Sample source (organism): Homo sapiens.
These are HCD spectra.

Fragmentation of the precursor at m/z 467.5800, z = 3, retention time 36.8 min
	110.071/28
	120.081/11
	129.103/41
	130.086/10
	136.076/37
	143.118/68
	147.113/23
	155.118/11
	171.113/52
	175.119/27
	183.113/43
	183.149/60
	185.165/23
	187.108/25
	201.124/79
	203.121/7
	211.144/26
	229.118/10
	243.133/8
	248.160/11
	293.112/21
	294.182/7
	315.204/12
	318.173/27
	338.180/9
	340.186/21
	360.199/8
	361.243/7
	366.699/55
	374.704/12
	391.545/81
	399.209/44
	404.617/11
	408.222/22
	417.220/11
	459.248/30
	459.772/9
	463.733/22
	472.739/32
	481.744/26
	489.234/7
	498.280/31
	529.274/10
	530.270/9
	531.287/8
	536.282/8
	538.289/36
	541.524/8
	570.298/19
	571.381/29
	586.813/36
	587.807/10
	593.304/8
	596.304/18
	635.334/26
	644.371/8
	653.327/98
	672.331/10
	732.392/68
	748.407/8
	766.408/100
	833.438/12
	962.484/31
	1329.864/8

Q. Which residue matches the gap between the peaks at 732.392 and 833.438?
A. The gap equals 101.046 and corresponds to threonine (T), which has a residue mass of 101.048.

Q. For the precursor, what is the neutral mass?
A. 1399.718 Da, where the mass equals 3 times (m/z − 1.00728).

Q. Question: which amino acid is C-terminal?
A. R, arginine.

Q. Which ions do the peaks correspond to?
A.
175.12	y(1)
399.21	y(3)
498.28	y(4)
635.33	y(5)
318.17	y(5)^2
732.39	y(6)
366.70	y(6)^2
833.44	y(7)
417.22	y(7)^2
962.48	y(8)
481.74	y(8)^2
538.29	y(9)^2
586.81	y(10)^2
391.55	y(10)^3
229.12	b(2)
766.41	b(7)
570.30	b(10)^2
408.22	y(7)-H2O^2
472.74	y(8)-H2O^2
529.27	y(9)-H2O^2
201.12	a(2)
183.15	internal PL-CO
211.14	internal PL
243.13	internal LE
340.19	internal PLE
110.07	Imm-H

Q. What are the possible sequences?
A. EVPLETPHVHSR
Chance of being right: 99%